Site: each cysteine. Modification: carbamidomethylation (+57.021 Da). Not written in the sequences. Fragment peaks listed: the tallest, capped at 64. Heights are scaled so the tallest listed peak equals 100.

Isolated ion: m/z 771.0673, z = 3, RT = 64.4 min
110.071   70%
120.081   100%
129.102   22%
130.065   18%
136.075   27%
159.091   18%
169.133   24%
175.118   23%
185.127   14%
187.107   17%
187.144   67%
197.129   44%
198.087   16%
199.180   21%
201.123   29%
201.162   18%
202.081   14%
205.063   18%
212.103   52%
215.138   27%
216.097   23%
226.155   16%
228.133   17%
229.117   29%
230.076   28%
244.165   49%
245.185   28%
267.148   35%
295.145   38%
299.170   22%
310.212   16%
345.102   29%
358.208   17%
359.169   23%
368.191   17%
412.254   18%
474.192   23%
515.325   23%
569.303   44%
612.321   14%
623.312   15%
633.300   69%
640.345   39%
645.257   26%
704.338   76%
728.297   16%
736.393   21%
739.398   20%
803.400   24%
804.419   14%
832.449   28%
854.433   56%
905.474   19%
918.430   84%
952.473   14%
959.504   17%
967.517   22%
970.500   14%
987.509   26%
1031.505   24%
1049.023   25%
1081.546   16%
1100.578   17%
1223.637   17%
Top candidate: FFLNTLLGM[Oxidation]GGLIDVAGM[Oxidation]ANPK (high, 99%)
Modifications: oxidation on M9 and oxidation on M18
Monoisotopic mass: 2310.1752 Da
Intensity explained: 42%
Backbone bonds with an ion: 11 of 21
Residues the ladder does not order: N4-T5, L7-L12, G17-A19, P21-K22
Peak identities: 120.081 Imm-F; 129.102 y1-H2O; 226.155 y2-H2O; 228.133 int. GGL; 244.165 y2; 267.148 a2; 295.145 b2; 358.208 y3; 569.303 y6-CH4SO; 623.312 b5; 633.300 y6; 704.338 y7; 736.393 b6; 803.400 y8; 832.449 b7-NH3; 854.433 y9-CH4SO; 918.430 y9; 952.473 y19++; 967.517 y10-CH4SO; 1031.505 y10

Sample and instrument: The digest was prepared with trypsin. Spectra from Q Exactive, fragmentation method HCD.